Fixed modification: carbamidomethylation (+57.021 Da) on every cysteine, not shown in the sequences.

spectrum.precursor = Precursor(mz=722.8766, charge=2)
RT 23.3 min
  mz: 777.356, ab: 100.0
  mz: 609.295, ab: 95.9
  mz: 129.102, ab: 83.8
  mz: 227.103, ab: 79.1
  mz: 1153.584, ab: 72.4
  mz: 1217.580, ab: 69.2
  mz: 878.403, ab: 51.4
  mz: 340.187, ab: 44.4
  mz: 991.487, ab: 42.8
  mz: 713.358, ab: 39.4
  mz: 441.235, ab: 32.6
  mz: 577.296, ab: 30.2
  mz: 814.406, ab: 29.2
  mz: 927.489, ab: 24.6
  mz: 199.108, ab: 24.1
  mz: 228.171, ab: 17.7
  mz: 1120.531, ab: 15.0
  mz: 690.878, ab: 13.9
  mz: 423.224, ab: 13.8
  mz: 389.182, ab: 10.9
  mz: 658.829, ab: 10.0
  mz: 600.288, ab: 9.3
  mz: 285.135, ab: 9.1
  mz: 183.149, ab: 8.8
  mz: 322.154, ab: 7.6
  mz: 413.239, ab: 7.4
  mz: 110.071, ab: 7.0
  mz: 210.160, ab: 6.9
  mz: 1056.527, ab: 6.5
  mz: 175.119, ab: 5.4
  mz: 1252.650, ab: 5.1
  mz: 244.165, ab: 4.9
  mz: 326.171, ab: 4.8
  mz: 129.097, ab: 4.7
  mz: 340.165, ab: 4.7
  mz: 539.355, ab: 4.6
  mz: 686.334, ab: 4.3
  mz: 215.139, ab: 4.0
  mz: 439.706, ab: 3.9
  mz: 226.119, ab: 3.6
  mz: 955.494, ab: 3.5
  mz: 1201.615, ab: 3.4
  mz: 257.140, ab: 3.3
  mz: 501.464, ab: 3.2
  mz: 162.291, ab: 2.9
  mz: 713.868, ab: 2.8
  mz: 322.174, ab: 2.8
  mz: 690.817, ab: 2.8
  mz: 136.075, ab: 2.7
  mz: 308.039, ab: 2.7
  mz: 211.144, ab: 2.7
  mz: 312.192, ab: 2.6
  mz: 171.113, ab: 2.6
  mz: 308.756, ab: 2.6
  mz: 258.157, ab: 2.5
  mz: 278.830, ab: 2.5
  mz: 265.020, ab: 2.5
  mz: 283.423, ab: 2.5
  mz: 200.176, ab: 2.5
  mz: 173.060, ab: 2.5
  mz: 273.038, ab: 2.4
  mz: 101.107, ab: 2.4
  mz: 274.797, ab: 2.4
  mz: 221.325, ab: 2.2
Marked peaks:
175.119,y1
322.154,y2
777.356,y6
389.182,y6++
878.403,y7
439.706,y7++
991.487,y8
1120.531,y9
1217.580,y10
609.295,y10++
658.829,y11++
228.171,b2
258.157,y2-CH4SO
713.358,y6-CH4SO
814.406,y7-CH4SO
927.489,y8-CH4SO
1056.527,y9-CH4SO
1153.584,y10-CH4SO
577.296,y10-CH4SO++
600.288,y10-H2O++
1252.650,y11-CH4SO
210.160,b2-H2O
211.144,b2-NH3
101.107,a1
200.176,a2
690.878,p-CH4SO++
713.868,p-H2O++
171.113,internal TP-CO
199.108,internal TP
215.139,internal IT
227.103,internal PE
312.192,internal ITP
322.174,internal PEI-H2O
326.171,internal VPE
340.187,internal PEI
413.239,internal ITPT
441.235,internal PEIT
Candidate: KVPEITPTQEM(+15.99)R
Confidence: 99%
Alternatives: -
PTMs: oxidation on M11; Elemental formula: C61H105N17O21S; Theoretical neutral mass: 1443.7392 Da; Intensity explained: 82%; Cleavages seen: 8 of 11; Order not shown by the fragments: P7-E10

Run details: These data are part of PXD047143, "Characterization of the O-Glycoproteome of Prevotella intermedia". Taxon: Prevotella intermedia ATCC 25611 = DSM 20706. Sample details: strain: ATCC 25611. The protease used was trypsin. Spectrometer: Orbitrap Fusion Lumos.